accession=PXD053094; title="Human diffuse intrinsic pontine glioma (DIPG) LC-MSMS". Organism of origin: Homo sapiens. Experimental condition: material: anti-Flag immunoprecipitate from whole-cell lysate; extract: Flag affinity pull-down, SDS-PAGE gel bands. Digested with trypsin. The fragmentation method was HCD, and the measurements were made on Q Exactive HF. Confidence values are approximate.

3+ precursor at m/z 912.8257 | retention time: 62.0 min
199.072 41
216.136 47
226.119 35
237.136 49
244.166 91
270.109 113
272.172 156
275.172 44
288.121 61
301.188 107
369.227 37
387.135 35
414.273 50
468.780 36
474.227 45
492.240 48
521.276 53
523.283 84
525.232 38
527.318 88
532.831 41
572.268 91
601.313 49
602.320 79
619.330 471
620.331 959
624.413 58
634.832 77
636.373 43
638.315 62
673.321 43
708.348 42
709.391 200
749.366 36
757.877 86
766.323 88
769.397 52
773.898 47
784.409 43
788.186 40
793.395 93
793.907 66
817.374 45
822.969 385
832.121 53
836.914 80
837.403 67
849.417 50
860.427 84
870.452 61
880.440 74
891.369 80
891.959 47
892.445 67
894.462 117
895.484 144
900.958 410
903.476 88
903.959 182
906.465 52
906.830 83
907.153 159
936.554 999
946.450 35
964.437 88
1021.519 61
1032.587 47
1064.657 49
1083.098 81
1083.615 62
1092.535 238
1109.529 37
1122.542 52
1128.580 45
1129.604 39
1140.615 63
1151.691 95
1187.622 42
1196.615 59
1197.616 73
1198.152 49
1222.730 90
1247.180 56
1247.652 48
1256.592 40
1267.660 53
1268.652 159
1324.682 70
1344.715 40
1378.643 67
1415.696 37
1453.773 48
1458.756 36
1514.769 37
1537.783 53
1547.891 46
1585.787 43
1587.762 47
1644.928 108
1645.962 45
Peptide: KDVNDTGSFKPPEVASKPSGAPIIGPK (0.99)
Calculated mass: 2735.4494 Da
Precursor mass error: +2.1 ppm
Bonds covered: 19 of 26
Source protein: Tight junction protein 1 (TJP1, Q07157)
Position in protein: 1283-1309
Measured neutral mass: 2735.455 Da
Order taken from the database: K1-D2, G7-S8, P12-E13, P18-G20, P22-I23, P26-K27
Assigned peaks:
* 244.17 = y2
* 301.19 = y3
* 414.27 = y4
* 624.41 = y6
* 936.55 = y10
* 468.78 = y10^2
* 1064.66 = y11
* 532.83 = y11^2
* 1151.69 = y12
* 1222.73 = y13
* 1547.89 = y16
* 1644.93 = y17
* 822.97 = y17^2
* 1032.59 = y21^2
* 1083.10 = y22^2
* 1140.62 = y23^2
* 1197.62 = y24^2
* 1247.18 = y25^2
* 572.27 = b5
* 673.32 = b6
* 817.37 = b8
* 964.44 = b9
* 1092.54 = b10
* 1415.70 = b13
* 708.35 = b13^2
* 1514.77 = b14
* 757.88 = b14^2
* 1585.79 = b15
* 793.40 = b15^2
* 836.91 = b16^2
* 900.96 = b17^2
* 1021.52 = b20^2
* 226.12 = b2-H2O
* 1268.65 = b12-H2O
* 749.37 = b14-NH3^2
* 891.96 = b17-H2O^2
* 892.45 = b17-NH3^2
* 216.14 = a2
* 906.83 = precursor-H2O^3
* 907.15 = precursor-NH3^3